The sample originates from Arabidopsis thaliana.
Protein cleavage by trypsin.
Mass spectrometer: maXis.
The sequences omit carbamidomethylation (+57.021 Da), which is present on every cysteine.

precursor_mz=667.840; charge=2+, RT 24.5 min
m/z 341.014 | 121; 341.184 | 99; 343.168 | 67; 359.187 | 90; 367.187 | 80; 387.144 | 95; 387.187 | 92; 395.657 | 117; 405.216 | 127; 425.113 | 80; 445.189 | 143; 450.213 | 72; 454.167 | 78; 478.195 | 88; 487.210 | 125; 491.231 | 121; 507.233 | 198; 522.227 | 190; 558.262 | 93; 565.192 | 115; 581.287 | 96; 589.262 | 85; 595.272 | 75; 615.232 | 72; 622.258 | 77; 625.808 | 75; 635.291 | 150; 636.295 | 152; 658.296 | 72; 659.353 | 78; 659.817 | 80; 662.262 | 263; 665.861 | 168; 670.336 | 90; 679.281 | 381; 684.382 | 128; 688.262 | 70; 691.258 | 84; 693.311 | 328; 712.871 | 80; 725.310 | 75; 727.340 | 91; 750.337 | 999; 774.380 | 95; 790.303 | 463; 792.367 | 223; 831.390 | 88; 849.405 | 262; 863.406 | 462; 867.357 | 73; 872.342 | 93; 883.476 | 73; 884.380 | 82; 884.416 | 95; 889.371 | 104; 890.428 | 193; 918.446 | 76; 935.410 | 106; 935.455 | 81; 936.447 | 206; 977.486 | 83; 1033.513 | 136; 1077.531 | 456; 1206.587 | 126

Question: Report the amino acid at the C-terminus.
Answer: Arginine (R)

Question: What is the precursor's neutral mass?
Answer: The neutral mass is 1333.665 Da, from (m/z − 1.00728) × 2.

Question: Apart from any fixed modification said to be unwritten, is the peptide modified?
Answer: No modifications to list.

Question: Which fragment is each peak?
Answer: y4 at 507.233, y5 +D at 622.258, y6 +G at 679.281, y7 +L at 792.367, y8 +A at 863.406, y10 +TL at 1077.531, y11 +E at 1206.587, b3 +KET at 359.187, y6-NH3 at 662.262, y11-NH3(2+) at 595.272, b3-H2O at 341.184

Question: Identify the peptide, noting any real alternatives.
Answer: KETLALGDSNMR [almost certain, 99%]
Looks chimeric with: M[Oxidation]VGENNEVTASVGGGSSGNSK (3+), giving y7 at 636.295, y8 at 693.311, y9 at 750.337, b7 at 790.303, y10 at 849.405, b8 at 889.371